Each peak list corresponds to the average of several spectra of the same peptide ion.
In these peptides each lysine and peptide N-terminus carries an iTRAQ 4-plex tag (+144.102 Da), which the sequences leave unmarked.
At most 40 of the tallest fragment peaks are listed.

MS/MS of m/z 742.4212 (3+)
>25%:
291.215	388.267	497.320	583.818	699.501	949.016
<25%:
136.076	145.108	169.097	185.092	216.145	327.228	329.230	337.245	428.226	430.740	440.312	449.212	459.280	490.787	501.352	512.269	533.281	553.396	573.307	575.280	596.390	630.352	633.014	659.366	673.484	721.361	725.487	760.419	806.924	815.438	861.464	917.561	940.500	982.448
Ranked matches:
- ALPAVQQNNLDEDLIRK (0.99)
Modified residues: only the fixed ones; Formula: C91[13C]6H165N27[15N]2O30; Share of listed intensity explained: 39%; Bond coverage: 8 of 16; Order not fixed by the main ion series: P3-A4, Q6-N8, N9-D11, E12-D13, L14-R16
Fragment annotation: cleaved tag = 145.108; b1 = 216.145; y1 = 291.215; b2 = 329.230; y4++ = 337.245; y6++ = 459.280; b4 = 497.320; b5 = 596.390; y9++ = 630.352; y15+++ = 633.014; y4 = 673.484; y12-NH3++ = 806.924; y12++ = 815.438; y6 = 917.561; y15-NH3++ = 940.500; y15++ = 949.016

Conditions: Organism of origin: Plasmodium falciparum. Fragmented by HCD.